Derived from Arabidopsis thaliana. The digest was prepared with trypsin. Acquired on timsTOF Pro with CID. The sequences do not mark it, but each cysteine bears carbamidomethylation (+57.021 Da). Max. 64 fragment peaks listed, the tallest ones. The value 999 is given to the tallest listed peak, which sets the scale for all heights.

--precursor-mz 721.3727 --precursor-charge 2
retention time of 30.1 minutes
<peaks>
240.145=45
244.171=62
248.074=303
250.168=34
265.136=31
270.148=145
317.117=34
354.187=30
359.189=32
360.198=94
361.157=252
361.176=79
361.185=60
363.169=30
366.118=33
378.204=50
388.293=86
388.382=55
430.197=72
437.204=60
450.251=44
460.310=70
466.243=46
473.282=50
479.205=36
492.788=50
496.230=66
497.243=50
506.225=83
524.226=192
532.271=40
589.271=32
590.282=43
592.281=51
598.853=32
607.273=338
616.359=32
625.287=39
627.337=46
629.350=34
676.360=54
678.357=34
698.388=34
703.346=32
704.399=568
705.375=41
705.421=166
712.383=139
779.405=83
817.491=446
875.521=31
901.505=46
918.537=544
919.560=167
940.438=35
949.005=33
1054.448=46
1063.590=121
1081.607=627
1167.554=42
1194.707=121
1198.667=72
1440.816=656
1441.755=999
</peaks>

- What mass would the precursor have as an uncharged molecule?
  Using (m/z − 1.00728) × 2, the mass is 1440.731 Da.

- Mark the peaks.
  y(3) +IKK 388.293, y(6) +SND 704.399, y(7) +I 817.491, y(8) +T 918.537, y(9) +Y 1081.607, y(10) +L 1194.707, b(2) +SC 248.074, b(3) +L 361.157, b(4) +Y 524.226, b(10) 1167.554, y(8)-NH3 901.505, y(9)-H2O 1063.590, b(5)-H2O 607.273, a(4) 496.230, precursor-H2O 2+ 712.383, precursor 1441.755, internal ISND 430.197

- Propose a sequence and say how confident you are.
  SCLYTISNDIKK (firm)

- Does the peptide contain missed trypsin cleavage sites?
  Number missed: 1, directly after K11.

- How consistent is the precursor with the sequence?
  Calculated m/z 721.3714 implies an error of +1.8 ppm.